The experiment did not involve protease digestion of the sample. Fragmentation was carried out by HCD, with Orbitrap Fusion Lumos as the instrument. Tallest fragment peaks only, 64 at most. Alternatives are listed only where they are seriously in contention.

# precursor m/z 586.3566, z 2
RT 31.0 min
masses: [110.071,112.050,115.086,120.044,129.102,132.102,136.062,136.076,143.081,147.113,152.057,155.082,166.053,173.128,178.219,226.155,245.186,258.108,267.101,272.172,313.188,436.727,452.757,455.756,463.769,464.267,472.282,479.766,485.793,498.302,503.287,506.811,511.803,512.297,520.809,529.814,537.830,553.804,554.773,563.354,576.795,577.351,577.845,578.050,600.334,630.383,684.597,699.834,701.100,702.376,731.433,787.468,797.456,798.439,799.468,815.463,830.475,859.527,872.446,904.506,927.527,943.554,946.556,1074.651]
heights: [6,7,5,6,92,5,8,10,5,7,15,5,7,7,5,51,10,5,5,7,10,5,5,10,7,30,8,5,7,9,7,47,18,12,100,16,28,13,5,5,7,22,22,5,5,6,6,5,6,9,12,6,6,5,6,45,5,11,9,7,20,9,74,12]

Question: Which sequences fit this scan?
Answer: PKSKTKEQIL
ID confidence: 99%
Competing matches: n/a

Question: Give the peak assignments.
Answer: 132.102 (y1), 226.155 (b2), 245.186 (y2), 258.108 (int(EQ)), 313.188 (b3), 455.756 (b8-NH3^2+), 464.267 (b8^2+), 511.803 (b9-H2O^2+), 512.297 (b9-NH3^2+), 520.809 (b9^2+), 537.830 (y9^2+), 577.351 (precursor-H2O^2+), 577.845 (precursor-NH3^2+), 630.383 (y5), 731.433 (y6), 799.468 (b7), 859.527 (y7), 927.527 (b8), 946.556 (y8), 1074.651 (y9)

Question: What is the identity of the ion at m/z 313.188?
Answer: The m/z 313.188 peak is b3, meaning the first 3 residues (PKS), charge 1+.

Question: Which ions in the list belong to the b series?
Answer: b2, b3, b7, b8 and b9.